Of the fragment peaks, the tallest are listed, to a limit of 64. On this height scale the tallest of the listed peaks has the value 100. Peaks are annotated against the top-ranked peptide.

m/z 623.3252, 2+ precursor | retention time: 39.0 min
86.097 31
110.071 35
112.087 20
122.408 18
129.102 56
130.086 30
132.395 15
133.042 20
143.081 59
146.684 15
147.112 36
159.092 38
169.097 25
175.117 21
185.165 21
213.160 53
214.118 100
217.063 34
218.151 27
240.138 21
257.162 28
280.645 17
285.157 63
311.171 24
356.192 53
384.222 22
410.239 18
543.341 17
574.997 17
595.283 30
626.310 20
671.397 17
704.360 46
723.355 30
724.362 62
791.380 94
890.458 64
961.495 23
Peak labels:
147.112,y1
218.151,y2
704.360,y8
791.380,y9
890.458,y10
961.495,y11
143.081,b2
214.118,b3
285.157,b4
356.192,b5
129.102,y1-H2O
130.086,y1-NH3
257.162,a4
Sequences that fit:
1. AAAAAVSGSAAAEAK 99%
Modified residues: none | Theoretical neutral mass: 1244.6361 Da | Mass error: -0.2 ppm | Bonds covered: 8 of 14 | From protein: Attractin (ATRN, O75882) | Taxon: Homo sapiens

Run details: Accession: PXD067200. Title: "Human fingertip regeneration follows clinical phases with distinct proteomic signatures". This one is from Homo sapiens. Sample details: material: wound fluid; clinical group: fingertip amputation wound; treatment: silicone finger cap. The protease used was trypsin. What were the spectra measured on? Q Exactive HF.